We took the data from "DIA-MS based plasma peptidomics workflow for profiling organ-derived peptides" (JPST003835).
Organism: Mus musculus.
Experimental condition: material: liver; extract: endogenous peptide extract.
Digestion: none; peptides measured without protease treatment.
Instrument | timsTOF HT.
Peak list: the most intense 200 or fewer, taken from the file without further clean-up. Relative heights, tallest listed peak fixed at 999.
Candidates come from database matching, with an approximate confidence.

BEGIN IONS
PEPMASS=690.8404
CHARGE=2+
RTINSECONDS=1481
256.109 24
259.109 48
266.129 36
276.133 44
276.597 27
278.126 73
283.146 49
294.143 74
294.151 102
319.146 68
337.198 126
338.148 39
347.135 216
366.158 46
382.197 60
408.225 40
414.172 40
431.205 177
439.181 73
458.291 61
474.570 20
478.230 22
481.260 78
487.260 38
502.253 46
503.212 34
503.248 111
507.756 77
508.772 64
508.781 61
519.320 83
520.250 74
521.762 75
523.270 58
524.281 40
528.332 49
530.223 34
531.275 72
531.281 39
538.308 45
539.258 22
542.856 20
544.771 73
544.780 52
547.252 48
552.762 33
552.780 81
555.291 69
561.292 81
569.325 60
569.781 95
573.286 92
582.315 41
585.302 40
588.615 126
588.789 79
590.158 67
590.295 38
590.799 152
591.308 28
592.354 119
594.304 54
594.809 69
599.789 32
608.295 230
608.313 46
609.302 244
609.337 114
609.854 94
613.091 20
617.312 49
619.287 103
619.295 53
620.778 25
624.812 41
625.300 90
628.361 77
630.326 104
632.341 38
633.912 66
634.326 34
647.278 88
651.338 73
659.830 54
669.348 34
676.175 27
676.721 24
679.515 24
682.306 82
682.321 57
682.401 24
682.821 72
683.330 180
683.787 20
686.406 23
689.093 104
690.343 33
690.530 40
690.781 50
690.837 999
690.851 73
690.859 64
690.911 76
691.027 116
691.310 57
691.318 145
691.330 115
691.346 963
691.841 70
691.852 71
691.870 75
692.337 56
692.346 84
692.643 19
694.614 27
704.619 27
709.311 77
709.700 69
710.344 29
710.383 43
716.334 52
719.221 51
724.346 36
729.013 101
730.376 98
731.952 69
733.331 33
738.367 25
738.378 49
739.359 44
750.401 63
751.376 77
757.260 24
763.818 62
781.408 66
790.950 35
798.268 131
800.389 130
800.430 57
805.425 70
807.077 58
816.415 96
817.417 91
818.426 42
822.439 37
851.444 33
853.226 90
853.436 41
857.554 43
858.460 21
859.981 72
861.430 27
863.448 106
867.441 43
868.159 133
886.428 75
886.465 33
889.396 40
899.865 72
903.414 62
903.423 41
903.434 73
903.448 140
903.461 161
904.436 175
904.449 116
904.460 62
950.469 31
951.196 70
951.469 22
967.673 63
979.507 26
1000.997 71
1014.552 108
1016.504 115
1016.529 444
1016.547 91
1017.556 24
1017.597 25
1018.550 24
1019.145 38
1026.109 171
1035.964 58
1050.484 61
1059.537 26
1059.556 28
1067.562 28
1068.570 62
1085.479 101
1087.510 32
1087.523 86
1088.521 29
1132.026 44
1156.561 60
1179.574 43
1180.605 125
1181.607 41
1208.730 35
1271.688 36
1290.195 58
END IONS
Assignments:
276.13: y2-H2O
294.14: y2
347.14: b3-H2O
414.17: y3-NH3
431.21: y3
478.23: b4
508.77: y8^2
547.25: b5-H2O
590.30: y9^2
599.79: b10-NH3^2
608.30: b10^2
624.81: y10-H2O^2
625.30: y10-NH3^2
630.33: y5
682.32: parent-NH3^2
682.82: parent-NH3^2 13C
690.84: parent^2
733.33: b6-H2O
816.42: y6
817.42: y6 13C
818.43: y6 13C2
861.43: b7-H2O
886.43: y7-NH3
903.45: y7
904.45: y7 13C
950.47: b8
951.47: b8 13C
1016.53: y8
1059.54: a9
1087.52: b9
1088.52: b9 13C
1179.57: y9
Rank 1: NSYLSWKAHQF [confident, 99%]
PTMs: none; Chemical formula: C65H89N17O17; Monoisotopic mass: 1379.6622 Da; Mass error: +2.9 ppm; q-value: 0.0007; Source protein: Mitochondrial inner membrane protein Mpv17 (Mpv17, P19258); Protein's organism: Mus musculus; Observed mass: 1379.666 Da